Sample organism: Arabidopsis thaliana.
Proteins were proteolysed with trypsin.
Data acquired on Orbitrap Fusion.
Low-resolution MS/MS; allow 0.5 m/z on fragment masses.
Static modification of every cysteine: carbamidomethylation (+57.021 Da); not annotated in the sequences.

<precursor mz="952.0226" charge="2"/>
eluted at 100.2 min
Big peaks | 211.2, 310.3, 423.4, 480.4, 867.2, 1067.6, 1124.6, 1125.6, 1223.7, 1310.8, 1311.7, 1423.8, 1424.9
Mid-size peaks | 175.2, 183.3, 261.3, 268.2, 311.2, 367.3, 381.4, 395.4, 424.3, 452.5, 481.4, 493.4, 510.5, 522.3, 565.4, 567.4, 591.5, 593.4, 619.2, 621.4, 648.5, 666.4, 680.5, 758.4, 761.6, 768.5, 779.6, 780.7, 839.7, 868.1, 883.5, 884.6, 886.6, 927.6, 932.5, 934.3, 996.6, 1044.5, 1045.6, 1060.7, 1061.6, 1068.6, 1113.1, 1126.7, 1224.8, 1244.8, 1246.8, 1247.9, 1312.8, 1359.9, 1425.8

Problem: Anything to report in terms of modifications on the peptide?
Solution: Yes, the peptide is modified: oxidation on M13.

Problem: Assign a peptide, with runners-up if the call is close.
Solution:
* GIPLVLSVGALDM[Oxidation]VNFGGK (firm)

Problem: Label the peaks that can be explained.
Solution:
  261.3 y3
  268.2 b3
  381.4 b4
  452.5 a5
  480.4 b5
  481.4 b5 M+1
  522.3 y5
  593.4 b6
  621.4 y6
  680.5 b7
  761.6 b8-H2O
  768.5 y7
  779.6 b8
  867.2 y17^2+
  883.5 y8
  884.6 y8 M+1
  996.6 y9
  1067.6 y10
  1068.6 y10 M+1
  1124.6 y11
  1125.6 y11 M+1
  1223.7 y12
  1224.8 y12 M+1
  1310.8 y13
  1311.7 y13 M+1
  1423.8 y14
  1424.9 y14 M+1

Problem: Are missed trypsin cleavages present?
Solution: No missed cleavages.

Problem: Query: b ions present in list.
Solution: b3, b4, b5, b6, b7 and b8.